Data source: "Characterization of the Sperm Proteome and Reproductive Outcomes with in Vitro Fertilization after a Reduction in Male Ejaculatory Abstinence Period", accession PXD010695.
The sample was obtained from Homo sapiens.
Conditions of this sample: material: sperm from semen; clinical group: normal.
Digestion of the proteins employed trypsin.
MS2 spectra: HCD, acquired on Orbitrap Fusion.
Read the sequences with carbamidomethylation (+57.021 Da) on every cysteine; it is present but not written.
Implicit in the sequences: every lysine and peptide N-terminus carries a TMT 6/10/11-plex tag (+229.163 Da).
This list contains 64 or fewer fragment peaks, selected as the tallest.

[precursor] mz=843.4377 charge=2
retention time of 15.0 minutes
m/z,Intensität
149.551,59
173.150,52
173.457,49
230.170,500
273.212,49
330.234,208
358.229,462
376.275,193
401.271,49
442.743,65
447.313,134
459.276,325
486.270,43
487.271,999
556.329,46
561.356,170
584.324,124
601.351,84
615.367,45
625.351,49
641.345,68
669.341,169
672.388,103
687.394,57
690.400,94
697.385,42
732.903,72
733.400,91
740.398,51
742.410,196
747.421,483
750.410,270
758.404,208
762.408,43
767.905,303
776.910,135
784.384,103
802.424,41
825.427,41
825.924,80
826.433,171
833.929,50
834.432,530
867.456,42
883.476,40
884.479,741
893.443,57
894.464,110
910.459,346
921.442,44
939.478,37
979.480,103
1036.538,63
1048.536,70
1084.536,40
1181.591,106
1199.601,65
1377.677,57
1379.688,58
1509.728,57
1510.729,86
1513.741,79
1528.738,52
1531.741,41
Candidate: QEPW[Dioxidation]HGENAK
Confidence in the match: fairly confident, 90%
Other candidates: -
Mods: dioxidation on W4; Molecular formula: C68[13C]8H114N18[15N]2O23; Intensity explained: 59%; Cleavages seen: 9 of 9; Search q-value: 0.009; Observed mass: 1684.861 Da; Residues whose order the peaks leave open: none
Labelled peaks:
| m/z | ion |
|---|---|
| 487.271 | b(2) |
| 884.479 | y(6) |
| 834.432 | precursor-H2O++ |
| 230.170 | cleaved tag |
| 747.421 | y(5) |
| 358.229 | b(1) |
| 459.276 | a(2) |
| 330.234 | a(1) |
| 376.275 | y(1) |
| 561.356 | y(3) |
| 447.313 | y(2) |
| 584.324 | b(3) |
| 1181.591 | y(8)-H2O |
| 672.388 | y(4)-H2O |
| 784.384 | b(4)-H2O |
| 690.400 | y(4) |
| 1199.601 | y(8) |
| 442.743 | y(6)++ |
| 556.329 | a(3) |
| 921.442 | b(5)-H2O |
| 867.456 | y(6)-NH3 |
| 1084.536 | y(7)-H2O |